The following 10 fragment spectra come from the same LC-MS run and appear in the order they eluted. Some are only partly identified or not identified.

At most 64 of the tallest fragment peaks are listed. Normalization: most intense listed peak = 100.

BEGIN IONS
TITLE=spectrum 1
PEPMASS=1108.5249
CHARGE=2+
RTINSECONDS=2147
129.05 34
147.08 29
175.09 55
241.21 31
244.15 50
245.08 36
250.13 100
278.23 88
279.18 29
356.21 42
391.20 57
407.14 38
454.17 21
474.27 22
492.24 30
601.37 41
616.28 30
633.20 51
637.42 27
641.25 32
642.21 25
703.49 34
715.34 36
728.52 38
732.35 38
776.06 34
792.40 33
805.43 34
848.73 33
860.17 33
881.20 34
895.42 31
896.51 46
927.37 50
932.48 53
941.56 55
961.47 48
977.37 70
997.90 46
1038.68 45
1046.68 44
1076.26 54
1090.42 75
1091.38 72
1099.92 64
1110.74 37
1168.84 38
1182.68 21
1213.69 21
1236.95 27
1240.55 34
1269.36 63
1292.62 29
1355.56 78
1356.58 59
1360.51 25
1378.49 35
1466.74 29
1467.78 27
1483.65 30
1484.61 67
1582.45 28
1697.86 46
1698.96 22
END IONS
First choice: NYIQNVQSTSQSHSFSYPK selected as M+1, highly likely; NYIQNVQSTSQ[+0.9840]SHSFSYPK, less likely
The extra dalton could be deamidation or an isotope peak.
Modified residues: none
Cleavages seen: 10 of 18
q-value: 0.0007
Measured neutral mass: 2215.035 Da (M+1 peak)
Annotated peaks (best match): y1 147.08, y2 244.15, y3 407.14, y5 641.25, y6 728.52, y12 1355.56, y13 1483.65, b2 278.23, b3 391.20, b5 633.20, b6 732.35, y1-H2O 129.05, y13-NH3 1466.74, b5-NH3 616.28, b6-NH3 715.34, a2 250.13, y12 isotope 1356.58, y13-NH3 isotope 1467.78

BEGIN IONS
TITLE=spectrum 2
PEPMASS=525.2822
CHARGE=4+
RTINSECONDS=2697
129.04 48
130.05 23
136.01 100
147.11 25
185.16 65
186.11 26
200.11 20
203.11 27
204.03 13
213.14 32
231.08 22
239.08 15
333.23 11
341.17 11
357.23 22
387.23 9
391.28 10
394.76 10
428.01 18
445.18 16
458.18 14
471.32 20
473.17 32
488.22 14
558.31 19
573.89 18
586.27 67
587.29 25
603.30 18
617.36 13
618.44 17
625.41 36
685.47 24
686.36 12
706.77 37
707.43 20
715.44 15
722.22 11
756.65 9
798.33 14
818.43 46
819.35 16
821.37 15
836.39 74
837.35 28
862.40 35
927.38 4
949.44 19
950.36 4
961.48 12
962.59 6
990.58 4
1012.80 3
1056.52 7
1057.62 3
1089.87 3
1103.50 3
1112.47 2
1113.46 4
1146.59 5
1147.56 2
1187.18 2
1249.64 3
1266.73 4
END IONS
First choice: KASGEIVYCGQVFEKTPLK selected as M+1, almost certain
Modified residues: none
Cleavages seen: 11 of 18
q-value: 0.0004
Measured neutral mass: 2097.100 Da (M+1 peak)
Annotated peaks: y1 147.11, y3 357.23, y4 458.18, y6 715.44, y7 862.40, y8 961.48, y10 1146.59, y10++ 573.89, y11 1249.64, y11++ 625.41, y12++ 706.77, y17++ 949.44, b2 200.11, b5 473.17, b7 685.47, b12++ 618.44, y1-H2O 129.04, b10-H2O 990.58, a5 445.18, a6 558.31, b6 or y5 586.27, y13++ or b14++ 756.65, Y immonium 136.01, b7 isotope 686.36, y8 isotope 962.59, y10 isotope 1147.56

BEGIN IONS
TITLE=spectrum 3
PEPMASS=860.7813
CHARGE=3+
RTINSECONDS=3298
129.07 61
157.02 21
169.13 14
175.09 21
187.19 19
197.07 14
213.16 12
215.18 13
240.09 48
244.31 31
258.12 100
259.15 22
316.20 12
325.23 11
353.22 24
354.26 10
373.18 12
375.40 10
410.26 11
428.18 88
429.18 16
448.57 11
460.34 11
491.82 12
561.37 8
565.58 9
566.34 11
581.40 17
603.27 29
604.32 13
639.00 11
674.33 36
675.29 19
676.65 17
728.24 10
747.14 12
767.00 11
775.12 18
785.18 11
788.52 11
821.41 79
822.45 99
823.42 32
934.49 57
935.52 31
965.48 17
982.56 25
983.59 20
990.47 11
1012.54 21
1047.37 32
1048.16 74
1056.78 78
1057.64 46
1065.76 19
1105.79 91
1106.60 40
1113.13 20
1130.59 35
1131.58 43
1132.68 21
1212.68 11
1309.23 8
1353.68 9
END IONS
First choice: GVTIPYRPKPSSS[+79.9663]PVIFAGGQVSR, more likely than not; GVTIPYRPKPS[+79.9663]SSPVIFAGGQVSR, less likely; GVTIPYRPKPSS[+79.9663]SPVIFAGGQVSR, less likely
Too few site-determining ions to place the modification firmly.
Measured neutral mass: 2579.322 Da
Annotated peaks (best match): y1 175.09, y6 603.27, y7 674.33, y8 821.41, y9 934.49, y11 1130.59, y15++ 785.18, y20++ 1105.79, y22++ 1212.68, b3 258.12, b6++ 316.20, b9 1012.54, y19-H2O++ 1048.16, y21-H3PO4++ 1113.13, b3-H2O 240.09, b4-H2O 353.22, a2 129.07, b2 or y1-H2O 157.02, b15-H3PO4++ or y21+++ 775.12, y20-H3PO4++ or y19++ 1056.78, y6 isotope 604.32, y7 isotope 675.29, y9 isotope 935.52

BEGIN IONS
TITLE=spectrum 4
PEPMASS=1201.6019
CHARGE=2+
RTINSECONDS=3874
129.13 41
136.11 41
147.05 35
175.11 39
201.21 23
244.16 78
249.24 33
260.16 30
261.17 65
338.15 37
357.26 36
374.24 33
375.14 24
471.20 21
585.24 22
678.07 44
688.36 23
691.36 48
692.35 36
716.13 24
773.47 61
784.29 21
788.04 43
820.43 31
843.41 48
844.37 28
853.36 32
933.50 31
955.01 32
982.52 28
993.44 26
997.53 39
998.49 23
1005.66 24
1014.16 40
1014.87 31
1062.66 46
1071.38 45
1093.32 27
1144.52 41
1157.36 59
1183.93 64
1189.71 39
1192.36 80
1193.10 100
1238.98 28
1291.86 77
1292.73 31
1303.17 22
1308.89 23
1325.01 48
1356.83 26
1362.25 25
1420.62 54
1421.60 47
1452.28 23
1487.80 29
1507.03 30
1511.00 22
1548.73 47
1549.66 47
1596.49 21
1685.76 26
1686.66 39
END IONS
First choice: FLLTQLHQ[+0.9840]ETQELEGPQAYR, highly likely; FLLTQLHQETQ[+0.9840]ELEGPQAYR, less likely
Too few site-determining ions to place the modification firmly.
Modified residues: deamidation on Q8
Cleavages seen: 13 of 19
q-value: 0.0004
Measured neutral mass: 2401.189 Da
Annotated peaks (best match): y1 175.11, y2 338.15, y6 691.36, y7 820.43, y8 933.50, y9 1062.66, y11 1291.86, y12 1420.62, y14 1686.66, y17++ 1014.87, b2 261.17, b3 374.24, b7 853.36, b8 982.52, b17++ 997.53, b5-H2O 585.24, a6 688.36, precursor-H2O++ 1192.36, Y immonium 136.11, y11 isotope 1292.73, y12 isotope 1421.60

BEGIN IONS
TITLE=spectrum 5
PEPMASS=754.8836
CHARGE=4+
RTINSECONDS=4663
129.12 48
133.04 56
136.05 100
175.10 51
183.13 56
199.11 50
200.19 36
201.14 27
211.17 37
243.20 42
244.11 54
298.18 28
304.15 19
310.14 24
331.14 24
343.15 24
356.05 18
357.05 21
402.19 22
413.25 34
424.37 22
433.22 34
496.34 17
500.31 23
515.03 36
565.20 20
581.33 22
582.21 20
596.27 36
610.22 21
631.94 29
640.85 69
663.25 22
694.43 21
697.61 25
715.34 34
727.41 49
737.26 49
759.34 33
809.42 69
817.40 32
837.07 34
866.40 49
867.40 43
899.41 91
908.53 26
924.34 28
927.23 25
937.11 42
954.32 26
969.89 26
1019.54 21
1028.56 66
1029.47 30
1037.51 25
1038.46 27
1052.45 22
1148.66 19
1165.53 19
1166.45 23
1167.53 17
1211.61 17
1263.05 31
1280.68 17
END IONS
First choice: EHRLESLYPISPSIDLQEVNVYEER selected as M+1, almost certain
Modified residues: none
Cleavages seen: 9 of 24
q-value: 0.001
Measured neutral mass: 3015.505 Da (M+1 peak)
Annotated peaks: y1 175.10, y2 304.15, y3 433.22, y4 596.27, y6 809.42, y7 908.53, y8 1037.51, y9 1165.53, b8 1028.56, b8++ 515.03, y8-H2O 1019.54, Y immonium 136.05, b8 isotope 1029.47

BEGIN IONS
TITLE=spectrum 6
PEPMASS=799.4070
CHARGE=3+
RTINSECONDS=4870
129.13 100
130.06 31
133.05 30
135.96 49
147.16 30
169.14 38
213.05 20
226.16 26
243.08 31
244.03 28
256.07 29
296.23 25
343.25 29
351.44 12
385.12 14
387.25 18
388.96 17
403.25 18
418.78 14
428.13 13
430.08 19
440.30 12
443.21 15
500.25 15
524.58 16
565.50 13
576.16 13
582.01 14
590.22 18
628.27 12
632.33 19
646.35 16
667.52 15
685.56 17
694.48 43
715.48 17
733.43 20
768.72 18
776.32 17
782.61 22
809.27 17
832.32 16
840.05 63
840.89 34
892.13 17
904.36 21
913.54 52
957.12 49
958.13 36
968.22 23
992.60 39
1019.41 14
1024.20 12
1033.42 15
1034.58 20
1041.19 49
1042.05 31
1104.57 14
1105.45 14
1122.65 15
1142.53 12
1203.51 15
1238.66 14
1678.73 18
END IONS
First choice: LSLPASFPDSQFAEKWNESIK selected as M+2, almost certain
Modified residues: none
Cleavages seen: 11 of 20
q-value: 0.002
Measured neutral mass: 2395.199 Da (M+2 peak)
Annotated peaks: y1 147.16, y5 590.22, y6 776.32, y6++ 388.96, y7 904.36, y8 1033.42, y9 1104.57, y14 1678.73, y14++ 840.05, y15++ 913.54, y16++ 957.12, y17++ 992.60, y18++ 1041.19, y18+++ 694.48, y1-H2O 129.13, y13-H2O++ 782.61, b3-H2O 296.23

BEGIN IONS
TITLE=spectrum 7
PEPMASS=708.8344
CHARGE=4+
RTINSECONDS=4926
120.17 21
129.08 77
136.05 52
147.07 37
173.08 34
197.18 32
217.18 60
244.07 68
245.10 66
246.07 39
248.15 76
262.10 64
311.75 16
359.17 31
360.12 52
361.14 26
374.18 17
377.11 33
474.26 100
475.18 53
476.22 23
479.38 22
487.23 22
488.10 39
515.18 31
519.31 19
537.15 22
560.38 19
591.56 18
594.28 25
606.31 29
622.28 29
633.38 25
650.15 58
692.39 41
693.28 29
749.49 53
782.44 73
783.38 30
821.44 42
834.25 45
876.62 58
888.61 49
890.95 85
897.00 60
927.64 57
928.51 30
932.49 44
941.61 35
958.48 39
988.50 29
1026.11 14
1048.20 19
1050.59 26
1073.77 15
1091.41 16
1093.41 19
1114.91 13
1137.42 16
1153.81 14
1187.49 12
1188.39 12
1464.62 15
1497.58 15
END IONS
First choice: YKNMIPFDQMTFEDLHEAFPETK selected as M+1, almost certain
Modified residues: none
Cleavages seen: 13 of 22
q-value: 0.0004
Measured neutral mass: 2831.308 Da (M+1 peak)
Annotated peaks: y1 147.07, y2 248.15, y3 377.11, y4 474.26, y6 692.39, y7 821.44, y8 958.48, y10++ 594.28, y13++ 782.44, y18++ 1091.41, b4 537.15, b6++ 374.18, b9 1137.42, y1-H2O 129.08, b4-H2O 519.31, b5-NH3 633.38, a5 622.28, F immonium 120.17, Y immonium 136.05

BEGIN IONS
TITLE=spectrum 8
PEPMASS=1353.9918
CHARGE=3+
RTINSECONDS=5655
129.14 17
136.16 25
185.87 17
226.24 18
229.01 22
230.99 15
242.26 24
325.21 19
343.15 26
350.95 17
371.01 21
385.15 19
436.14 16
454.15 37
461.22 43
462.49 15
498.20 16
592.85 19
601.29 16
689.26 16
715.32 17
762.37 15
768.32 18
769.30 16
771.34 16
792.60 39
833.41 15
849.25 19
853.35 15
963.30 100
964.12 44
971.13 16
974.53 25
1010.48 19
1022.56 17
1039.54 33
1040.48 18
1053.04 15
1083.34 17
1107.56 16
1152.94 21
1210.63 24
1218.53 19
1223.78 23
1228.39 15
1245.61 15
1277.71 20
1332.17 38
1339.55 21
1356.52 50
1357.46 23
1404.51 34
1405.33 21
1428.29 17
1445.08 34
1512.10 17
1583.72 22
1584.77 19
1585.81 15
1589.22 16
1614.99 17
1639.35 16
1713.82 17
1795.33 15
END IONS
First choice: LQTEYSESGQLIGVDLNTGEPMISSEAGIWDNYSVKK selected as M+1, highly likely
Modified residues: none
Cleavages seen: 9 of 36
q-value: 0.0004
Measured neutral mass: 4058.954 Da (M+1 peak)
Annotated peaks: y4 461.22, y7 853.35, y8 1039.54, y14 1583.72, y14++ 792.60, y15++ 849.25, y17++ 963.30, y23++ 1277.71, b2 242.26, b3 343.15, y1-H2O 129.14, b3-H2O 325.21, b4-H2O 454.15, b7-H2O 833.41, b11-H2O 1218.53, b28-H2O++ 1445.08, y8-NH3 or y28+++ 1022.56, Y immonium 136.16, y8 isotope 1040.48, y14 isotope 1584.77

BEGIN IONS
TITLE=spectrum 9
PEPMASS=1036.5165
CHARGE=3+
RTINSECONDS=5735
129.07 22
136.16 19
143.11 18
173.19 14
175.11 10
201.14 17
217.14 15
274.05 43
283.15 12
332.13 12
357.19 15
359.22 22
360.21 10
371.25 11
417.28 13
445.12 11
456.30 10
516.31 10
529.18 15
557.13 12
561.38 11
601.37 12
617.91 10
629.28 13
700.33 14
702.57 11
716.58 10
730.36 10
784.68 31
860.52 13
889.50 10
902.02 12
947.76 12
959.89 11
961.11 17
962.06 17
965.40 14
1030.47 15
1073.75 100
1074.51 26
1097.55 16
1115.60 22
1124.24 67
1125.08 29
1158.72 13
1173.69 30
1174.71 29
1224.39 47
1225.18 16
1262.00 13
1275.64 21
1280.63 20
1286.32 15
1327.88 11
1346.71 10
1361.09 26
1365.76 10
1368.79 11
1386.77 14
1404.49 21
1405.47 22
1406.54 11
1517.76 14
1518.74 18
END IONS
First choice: SEGIGCITVTPGDFVLIEGENEERPFVAK selected as M+1, almost certain
Modified residues: none
Cleavages seen: 12 of 28
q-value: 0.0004
Measured neutral mass: 3106.528 Da (M+1 peak)
Annotated peaks: y5 561.38, y11 1275.64, y12 1404.49, y13 1517.76, y19++ 1073.75, y20++ 1124.24, y21++ 1173.69, y22++ 1224.39, y23++ 1280.63, y25++ 1361.09, b2 217.14, b3 274.05, b9 860.52, y1-H2O 129.07, y2-NH3 201.14, y6-NH3 700.33, b6-H2O 529.18, b12-H2O 1097.55, y6++ or a4 359.22, b26-H2O++ or y12-H2O 1386.77, y12 isotope 1405.47

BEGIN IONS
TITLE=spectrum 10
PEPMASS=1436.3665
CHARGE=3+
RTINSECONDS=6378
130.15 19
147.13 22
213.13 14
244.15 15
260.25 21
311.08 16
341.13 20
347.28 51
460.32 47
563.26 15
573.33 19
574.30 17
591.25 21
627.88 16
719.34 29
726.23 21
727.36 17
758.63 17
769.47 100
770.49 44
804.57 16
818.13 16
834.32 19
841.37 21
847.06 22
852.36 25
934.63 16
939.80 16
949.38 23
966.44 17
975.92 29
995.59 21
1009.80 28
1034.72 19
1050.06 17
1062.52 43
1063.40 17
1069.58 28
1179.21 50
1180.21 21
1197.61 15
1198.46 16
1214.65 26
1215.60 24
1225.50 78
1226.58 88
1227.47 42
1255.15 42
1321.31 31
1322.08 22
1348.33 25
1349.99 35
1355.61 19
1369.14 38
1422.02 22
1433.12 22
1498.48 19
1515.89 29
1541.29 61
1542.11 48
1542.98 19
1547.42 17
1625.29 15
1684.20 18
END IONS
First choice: KSDLFQDDLYPDTAGPDAPIEAEDWFDGKNADPVLISLK selected as M+1, almost certain
Modified residues: none
Cleavages seen: 17 of 38
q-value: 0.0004
Measured neutral mass: 4306.078 Da (M+1 peak)
Annotated peaks: y1 147.13, y2 260.25, y3 347.28, y4 460.32, y5 573.33, y7 769.47, y10 1069.58, y11 1197.61, y12++ 627.88, y21++ 1179.21, y22++ 1214.65, y28+++ 995.59, y29++ 1541.29, b5 591.25, b6 719.34, b8 949.38, b9 1062.52, b10 1225.50, b17++ 939.80, b18++ 975.92, b37+++ 1349.99, y1-NH3 130.15, a5 563.26, b7 or b15++ 834.32, y7 isotope 770.49, b9 isotope 1063.40

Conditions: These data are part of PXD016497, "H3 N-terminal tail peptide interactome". The sample was taken from Xenopus laevis. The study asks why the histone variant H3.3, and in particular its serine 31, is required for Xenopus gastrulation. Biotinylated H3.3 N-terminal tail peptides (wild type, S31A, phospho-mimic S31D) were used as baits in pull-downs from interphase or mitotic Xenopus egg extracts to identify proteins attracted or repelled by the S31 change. Experimental condition: material: egg extract; extract: biotinylated H3.3 N-terminal tail peptide pull-down, streptavidin beads. Proteolysis: trypsin. Measured on Orbitrap Fusion (HCD). Fragments were measured at unit resolution, so match them within 0.5 m/z.